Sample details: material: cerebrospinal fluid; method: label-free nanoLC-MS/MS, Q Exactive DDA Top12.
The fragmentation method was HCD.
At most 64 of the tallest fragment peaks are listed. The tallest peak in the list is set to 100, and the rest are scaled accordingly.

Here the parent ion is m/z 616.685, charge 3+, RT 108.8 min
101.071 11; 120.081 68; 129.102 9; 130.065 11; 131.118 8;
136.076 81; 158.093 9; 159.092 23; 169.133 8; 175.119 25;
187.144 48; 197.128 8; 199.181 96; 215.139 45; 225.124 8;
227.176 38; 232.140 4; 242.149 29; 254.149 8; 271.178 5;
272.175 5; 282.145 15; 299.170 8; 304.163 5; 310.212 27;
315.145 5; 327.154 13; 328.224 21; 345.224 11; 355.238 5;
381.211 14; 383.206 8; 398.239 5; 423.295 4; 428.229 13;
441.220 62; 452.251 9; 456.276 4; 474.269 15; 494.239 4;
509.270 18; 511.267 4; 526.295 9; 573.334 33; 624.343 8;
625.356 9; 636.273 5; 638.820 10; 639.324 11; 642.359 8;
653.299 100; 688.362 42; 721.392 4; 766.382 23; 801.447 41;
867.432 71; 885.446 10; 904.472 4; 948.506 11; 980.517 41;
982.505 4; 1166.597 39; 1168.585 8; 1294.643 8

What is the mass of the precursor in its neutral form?
First m/z − 1.00728, then × 3: 1847.033 Da.

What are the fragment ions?
101.071,imm Q
158.093,y1-NH3
159.092,imm W
175.119,y1
187.144,int LT-CO
197.128,int LT-H2O
199.181,a2
215.139,int LT
227.176,b2
242.149,int LQ
304.163,y2
310.212,b3-H2O
315.145,int QW
327.154,y5++
328.224,b3
423.295,b4-H2O
428.229,int LQW
441.220,y3
636.273,y5-NH3
638.820,y10-H2O++
639.324,y10-NH3++
653.299,y5
766.382,y6
867.432,y7
980.517,y8
1166.597,y9
1294.643,y10

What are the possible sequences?
ILTILQWLTLPDHER
ID confidence: very high